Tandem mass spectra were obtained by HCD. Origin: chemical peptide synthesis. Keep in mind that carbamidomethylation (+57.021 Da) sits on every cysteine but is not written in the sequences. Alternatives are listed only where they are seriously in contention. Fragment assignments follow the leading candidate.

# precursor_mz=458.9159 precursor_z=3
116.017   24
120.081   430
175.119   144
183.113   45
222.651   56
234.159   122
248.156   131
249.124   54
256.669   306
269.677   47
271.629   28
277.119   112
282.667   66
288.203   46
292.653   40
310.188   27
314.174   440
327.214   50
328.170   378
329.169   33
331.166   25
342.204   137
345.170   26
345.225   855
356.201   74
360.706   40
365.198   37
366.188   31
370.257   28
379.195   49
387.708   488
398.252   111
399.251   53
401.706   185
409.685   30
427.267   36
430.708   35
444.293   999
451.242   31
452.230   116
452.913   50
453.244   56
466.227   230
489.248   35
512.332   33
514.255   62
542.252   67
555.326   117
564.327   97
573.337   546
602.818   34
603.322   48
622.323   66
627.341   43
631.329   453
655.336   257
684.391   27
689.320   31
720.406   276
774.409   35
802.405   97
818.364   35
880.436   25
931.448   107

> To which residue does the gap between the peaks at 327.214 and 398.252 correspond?
It works out to 71.038, which fits alanine (A) (residue mass 71.037).

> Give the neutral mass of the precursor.
1373.726 Da, found by subtracting 1.00728 from the m/z and multiplying the difference by 3.

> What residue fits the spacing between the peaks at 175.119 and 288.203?
Gap 113.084: leucine or isoleucine (L/I), residue mass 113.084.

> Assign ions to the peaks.
- 175.119: y1 +R
- 288.203: y2 +L
- 345.225: y3 +G
- 444.293: y4 +V
- 222.651: y4²⁺
- 573.337: y5 +E
- 720.406: y6 +F
- 360.706: y6²⁺
- 880.436: y7 +C
- 489.248: y8²⁺ +P
- 602.818: y10²⁺ +RA
- 631.329: y11²⁺ +G
- 327.214: b3 +LGR
- 398.252: b4 +A
- 248.156: b5²⁺ +P
- 655.336: b6 +C
- 328.170: b6²⁺
- 802.405: b7 +F
- 401.706: b7²⁺
- 931.448: b8 +E
- 466.227: b8²⁺
- 427.267: y4-NH3
- 555.326: y5-H2O
- 622.323: y11-H2O²⁺
- 310.188: b3-NH3
- 370.257: a4
- 627.341: a6
- 774.409: a7
- 452.913: precursor-H2O³⁺
- 453.244: precursor-NH3³⁺
- 249.124: internal FE-CO
- 277.119: internal FE
- 120.081: F immonium
- 603.322: y10²⁺ M+1

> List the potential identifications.
LGRAPCFEVGLR (99%)

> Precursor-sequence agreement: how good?
Compared with the calculated m/z (458.9152), the error amounts to +1.5 ppm.

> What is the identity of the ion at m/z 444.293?
m/z 444.293: y4, the last 4 residues (VGLR), charge 1+.

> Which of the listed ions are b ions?
b3, b4, b5, b6, b7 and b8.